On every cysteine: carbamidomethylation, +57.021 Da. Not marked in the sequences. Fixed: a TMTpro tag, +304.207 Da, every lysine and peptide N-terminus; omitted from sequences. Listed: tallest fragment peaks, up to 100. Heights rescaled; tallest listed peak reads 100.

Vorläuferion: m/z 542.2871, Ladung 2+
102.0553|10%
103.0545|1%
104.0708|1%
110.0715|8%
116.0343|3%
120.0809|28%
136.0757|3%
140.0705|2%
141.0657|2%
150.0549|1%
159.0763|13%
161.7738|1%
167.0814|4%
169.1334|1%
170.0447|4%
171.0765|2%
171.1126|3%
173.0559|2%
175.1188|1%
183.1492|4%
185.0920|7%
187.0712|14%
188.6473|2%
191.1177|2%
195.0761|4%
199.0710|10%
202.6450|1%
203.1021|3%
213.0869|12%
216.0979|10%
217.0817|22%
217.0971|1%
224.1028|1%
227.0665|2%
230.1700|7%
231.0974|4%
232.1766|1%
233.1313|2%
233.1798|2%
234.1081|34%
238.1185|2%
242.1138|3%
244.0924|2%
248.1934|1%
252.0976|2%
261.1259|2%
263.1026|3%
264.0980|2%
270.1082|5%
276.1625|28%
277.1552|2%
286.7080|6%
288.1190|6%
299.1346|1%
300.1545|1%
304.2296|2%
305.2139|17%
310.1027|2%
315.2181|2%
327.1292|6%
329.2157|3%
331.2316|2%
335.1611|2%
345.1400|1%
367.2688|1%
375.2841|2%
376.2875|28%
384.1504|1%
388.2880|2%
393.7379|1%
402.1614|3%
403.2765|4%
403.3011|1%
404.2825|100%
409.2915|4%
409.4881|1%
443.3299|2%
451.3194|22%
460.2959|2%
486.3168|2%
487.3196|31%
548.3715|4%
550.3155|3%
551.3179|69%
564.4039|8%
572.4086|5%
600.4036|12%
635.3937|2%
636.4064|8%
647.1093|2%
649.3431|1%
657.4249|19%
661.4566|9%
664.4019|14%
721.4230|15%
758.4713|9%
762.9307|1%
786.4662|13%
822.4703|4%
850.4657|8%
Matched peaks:
234.11 → y2 +TN
404.28 → b1 +V
551.32 → b2 +M[Oxidation]
664.40 → b3 +L
721.42 → b4 +G
850.47 → b5 +E
116.03 → y1-NH3
216.10 → y2-H2O
217.08 → y2-NH3
345.14 → y3-H2O
402.16 → y4-H2O
487.32 → b2-CH4SO
600.40 → b3-CH4SO
657.42 → b4-CH4SO
786.47 → b5-CH4SO
376.29 → a1
636.41 → a3
822.47 → a5
159.08 → int(GE-CO)
171.11 → int(LG)
187.07 → int(GE)
203.10 → int(ET-CO)
213.09 → int(ET-H2O)
231.10 → int(ET)
233.13 → int(M[Oxidation]L-CO)
261.13 → int(M[Oxidation]L)
270.11 → int(GET-H2O)
288.12 → int(GET)
300.15 → int(LGE)
102.06 → imm. E
305.21 → cleaved tag
Ranking:
* VM[Oxidation]LGETN - 95%
Mods: oxidation on M2
Molecular formula: C39[13C]7H79N9[15N]2O16S
Share of listed intensity explained: 64%
Cleavages seen: 5 of 6
Neutral mass: 1082.560 Da
Cleavage: one end was not made by the enzyme

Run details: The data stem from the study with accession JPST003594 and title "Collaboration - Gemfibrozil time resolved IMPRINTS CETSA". Taxon: Homo sapiens. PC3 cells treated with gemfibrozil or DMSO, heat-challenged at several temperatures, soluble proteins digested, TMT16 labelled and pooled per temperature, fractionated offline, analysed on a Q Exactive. Conditions of this sample: strain: PC3; fraction: 5. Protein digestion was performed with trypsin. Instrument: Q Exactive, HCD.